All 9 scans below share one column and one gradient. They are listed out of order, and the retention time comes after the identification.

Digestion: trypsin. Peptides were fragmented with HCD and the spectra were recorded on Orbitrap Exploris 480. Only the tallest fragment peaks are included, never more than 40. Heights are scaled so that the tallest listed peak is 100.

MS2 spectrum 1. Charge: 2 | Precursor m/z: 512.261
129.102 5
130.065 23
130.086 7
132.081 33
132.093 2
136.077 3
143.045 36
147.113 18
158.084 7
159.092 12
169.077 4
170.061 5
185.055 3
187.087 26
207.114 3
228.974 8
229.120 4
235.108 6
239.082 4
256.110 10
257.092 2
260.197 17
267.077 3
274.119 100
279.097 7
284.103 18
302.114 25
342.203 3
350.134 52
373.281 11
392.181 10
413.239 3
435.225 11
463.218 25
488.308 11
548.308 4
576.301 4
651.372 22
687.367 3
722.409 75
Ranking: {"DWAYDLIK": "99%"}
Ions assigned:
y1-H2O: 129.102
y1-NH3: 130.086
Y immonium: 136.077
y1: 147.113
W immonium: 159.092
int AY-CO: 207.114
int DL: 229.120
int AY: 235.108
y2: 260.197
a2: 274.119
int YD: 279.097
b2-H2O: 284.103
b2: 302.114
int DLI: 342.203
int AYD: 350.134
y3: 373.281
int YDL: 392.181
int AYDL: 463.218
y4: 488.308
y5: 651.372
y6: 722.409
Retention time: 62.2 min

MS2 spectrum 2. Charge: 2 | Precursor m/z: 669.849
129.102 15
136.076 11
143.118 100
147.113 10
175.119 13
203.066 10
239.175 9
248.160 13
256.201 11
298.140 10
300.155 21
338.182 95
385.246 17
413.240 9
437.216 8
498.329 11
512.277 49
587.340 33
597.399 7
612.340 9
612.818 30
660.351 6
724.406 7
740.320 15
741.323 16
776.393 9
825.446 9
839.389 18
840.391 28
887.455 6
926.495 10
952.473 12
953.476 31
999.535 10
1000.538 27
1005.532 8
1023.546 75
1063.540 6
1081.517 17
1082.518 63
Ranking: {"DSIPTTHPIETK": "99%"}
Ions assigned:
y1-H2O: 129.102
y1: 147.113
b2: 203.066
y2: 248.160
b3-H2O: 298.140
int PTT: 300.155
int IPTT: 413.240
int PTTH: 437.216
y9(2+): 512.277
y5: 587.340
y11(2+): 612.340
y6: 724.406
y7: 825.446
y8: 926.495
y9-H2O: 1005.532
y9: 1023.546
Retention time: 27.8 min

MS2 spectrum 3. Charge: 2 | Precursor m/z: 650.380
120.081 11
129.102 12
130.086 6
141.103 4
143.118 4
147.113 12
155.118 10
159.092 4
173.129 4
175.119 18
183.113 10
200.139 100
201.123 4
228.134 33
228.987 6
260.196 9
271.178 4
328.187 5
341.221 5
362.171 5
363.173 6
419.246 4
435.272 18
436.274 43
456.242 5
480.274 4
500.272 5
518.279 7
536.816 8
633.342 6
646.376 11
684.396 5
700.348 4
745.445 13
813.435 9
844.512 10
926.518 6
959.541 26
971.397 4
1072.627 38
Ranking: {"NILDVVKEELK": "99%"}
Ions assigned:
y1-H2O: 129.102
y1-NH3: 130.086
y1: 147.113
a2: 200.139
b2: 228.134
y2: 260.196
int LDV: 328.187
b3: 341.221
b4: 456.242
y8(2+): 480.274
y4-H2O: 500.272
y4: 518.279
y9(2+): 536.816
y5: 646.376
y6: 745.445
y7: 844.512
y8: 959.541
y9: 1072.627
Retention time: 62.5 min

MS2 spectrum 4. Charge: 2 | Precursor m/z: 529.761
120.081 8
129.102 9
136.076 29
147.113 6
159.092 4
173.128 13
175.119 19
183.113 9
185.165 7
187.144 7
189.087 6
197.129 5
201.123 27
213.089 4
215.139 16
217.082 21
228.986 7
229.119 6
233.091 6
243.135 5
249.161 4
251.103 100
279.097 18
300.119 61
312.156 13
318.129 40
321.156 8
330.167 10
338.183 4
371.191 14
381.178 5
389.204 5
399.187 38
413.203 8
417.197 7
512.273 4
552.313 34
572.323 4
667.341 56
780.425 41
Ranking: {"DYIDTLYR": "99%"}
Ions assigned:
Y immonium: 136.076
y1: 175.119
int TL-CO: 187.144
int DT-CO: 189.087
int TL-H2O: 197.129
int ID-CO: 201.123
int TL: 215.139
int DT: 217.082
int ID: 229.119
a2: 251.103
b2: 279.097
int IDT-H2O: 312.156
y2-NH3: 321.156
int IDT: 330.167
y2: 338.183
y4: 552.313
y5: 667.341
y6: 780.425
Retention time: 50.5 min

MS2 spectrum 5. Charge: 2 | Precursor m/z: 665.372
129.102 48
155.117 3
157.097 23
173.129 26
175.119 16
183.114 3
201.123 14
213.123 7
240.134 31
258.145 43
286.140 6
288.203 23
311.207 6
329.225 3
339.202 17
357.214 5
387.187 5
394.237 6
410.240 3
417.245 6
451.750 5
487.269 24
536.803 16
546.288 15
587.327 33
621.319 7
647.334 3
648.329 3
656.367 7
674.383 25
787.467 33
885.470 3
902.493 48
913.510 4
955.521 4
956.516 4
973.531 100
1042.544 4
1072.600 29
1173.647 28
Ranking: {"GVTVADLKEEIR": "99%"}
Ions assigned:
a2: 129.102
b2: 157.097
int VT-CO: 173.129
y1: 175.119
int VT-H2O: 183.114
int VT: 201.123
b3-H2O: 240.134
b3: 258.145
int VAD: 286.140
y2: 288.203
b4-H2O: 339.202
b4: 357.214
int KEE: 387.187
y6(2+): 394.237
b5-H2O: 410.240
y3: 417.245
y7(2+): 451.750
y8(2+): 487.269
y9(2+): 536.803
y4: 546.288
y10(2+): 587.327
b7: 656.367
y5: 674.383
y6: 787.467
y7-NH3: 885.470
y7: 902.493
y8-H2O: 955.521
y8-H2O iso1: 956.516
y8: 973.531
b10: 1042.544
y9: 1072.600
y10: 1173.647
Retention time: 38.5 min

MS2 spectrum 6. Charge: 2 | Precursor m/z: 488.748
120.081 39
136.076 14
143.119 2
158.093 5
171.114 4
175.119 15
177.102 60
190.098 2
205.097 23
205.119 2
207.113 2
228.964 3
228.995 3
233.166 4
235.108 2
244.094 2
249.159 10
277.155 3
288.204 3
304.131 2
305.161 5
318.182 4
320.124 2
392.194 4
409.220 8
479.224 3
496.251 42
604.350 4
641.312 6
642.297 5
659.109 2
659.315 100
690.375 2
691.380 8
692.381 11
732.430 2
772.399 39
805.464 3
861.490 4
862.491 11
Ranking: {"GFIYSSFR": "99%"}
Ions assigned:
F immonium: 120.081
Y immonium: 136.076
y1-NH3: 158.093
y1: 175.119
a2: 177.102
b2: 205.097
int SF-CO: 207.113
int SF: 235.108
int IY-CO: 249.159
int IY: 277.155
y2-NH3: 305.161
b3: 318.182
y3-NH3: 392.194
y3: 409.220
y4-NH3: 479.224
y4: 496.251
y5: 659.315
y6: 772.399
Retention time: 43.4 min

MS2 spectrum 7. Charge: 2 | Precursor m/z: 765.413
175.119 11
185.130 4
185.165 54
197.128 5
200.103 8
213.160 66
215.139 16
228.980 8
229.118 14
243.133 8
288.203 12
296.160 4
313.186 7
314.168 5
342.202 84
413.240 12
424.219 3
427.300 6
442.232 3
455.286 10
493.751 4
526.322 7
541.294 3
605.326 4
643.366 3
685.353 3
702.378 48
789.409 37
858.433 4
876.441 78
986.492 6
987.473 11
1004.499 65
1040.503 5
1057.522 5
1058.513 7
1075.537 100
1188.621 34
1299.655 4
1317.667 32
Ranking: {"IVEIAQSSPSTEIR": "99%"}
Ions assigned:
y1: 175.119
int IA: 185.130
a2: 185.165
int AQ: 200.103
b2: 213.160
int EI-CO: 215.139
int VE: 229.118
int EI: 243.133
y2: 288.203
int EIA-H2O: 296.160
int IAQ: 313.186
int EIA: 314.168
b3: 342.202
int VEIA: 413.240
int EIAQ: 442.232
b4: 455.286
y9-H2O(2+): 493.751
b5: 526.322
y5: 605.326
y6-NH3: 685.353
y6: 702.378
y7: 789.409
y8-H2O: 858.433
y8: 876.441
y9-H2O: 986.492
y9-NH3: 987.473
y9: 1004.499
y10-H2O: 1057.522
y10-NH3: 1058.513
y10: 1075.537
y11: 1188.621
y12-H2O: 1299.655
y12: 1317.667
Retention time: 38.2 min

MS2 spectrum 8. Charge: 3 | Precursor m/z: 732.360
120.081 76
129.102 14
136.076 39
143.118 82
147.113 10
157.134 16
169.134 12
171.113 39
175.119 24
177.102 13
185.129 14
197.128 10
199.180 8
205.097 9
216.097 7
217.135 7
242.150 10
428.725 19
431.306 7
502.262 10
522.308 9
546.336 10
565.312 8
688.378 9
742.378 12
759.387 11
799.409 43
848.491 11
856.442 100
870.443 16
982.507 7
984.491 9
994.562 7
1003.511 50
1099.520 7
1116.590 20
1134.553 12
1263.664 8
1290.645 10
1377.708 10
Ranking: {"GIAGFEENGGFIFPGHQYVR": "99%"}
Ions assigned:
F immonium: 120.081
Y immonium: 136.076
a2: 143.118
int IA-CO: 157.134
b2: 171.113
y1: 175.119
int GF-CO: 177.102
int IA: 185.129
int GF: 205.097
b3: 242.150
y7(2+): 428.725
y8(2+): 502.262
y4: 565.312
y6: 759.387
y7: 856.442
y8: 1003.511
y9: 1116.590
y10: 1263.664
y12: 1377.708
Retention time: 59.9 min

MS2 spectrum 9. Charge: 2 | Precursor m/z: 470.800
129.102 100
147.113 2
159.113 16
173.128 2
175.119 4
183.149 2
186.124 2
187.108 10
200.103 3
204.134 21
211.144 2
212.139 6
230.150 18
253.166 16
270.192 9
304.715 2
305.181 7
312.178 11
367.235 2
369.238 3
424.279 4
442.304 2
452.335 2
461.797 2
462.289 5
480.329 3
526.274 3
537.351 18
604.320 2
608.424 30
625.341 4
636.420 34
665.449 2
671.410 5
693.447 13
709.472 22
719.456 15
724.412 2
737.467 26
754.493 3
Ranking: {"LRPIGVTKG": "99%"}
Ions assigned:
int PI-CO: 183.149
y2-H2O: 186.124
y2-NH3: 187.108
y2: 204.134
int PI: 211.144
int TK-H2O: 212.139
int TK: 230.150
b2-NH3: 253.166
b2: 270.192
y3: 305.181
int PIGV: 367.235
b7(2+): 369.238
b8-H2O(2+): 424.279
a4: 452.335
parent-H2O(2+): 461.797
parent-NH3(2+): 462.289
b4: 480.329
b5: 537.351
a6: 608.424
b6: 636.420
y7: 671.410
a7: 709.472
b7-H2O: 719.456
b7: 737.467
Retention time: 21.4 min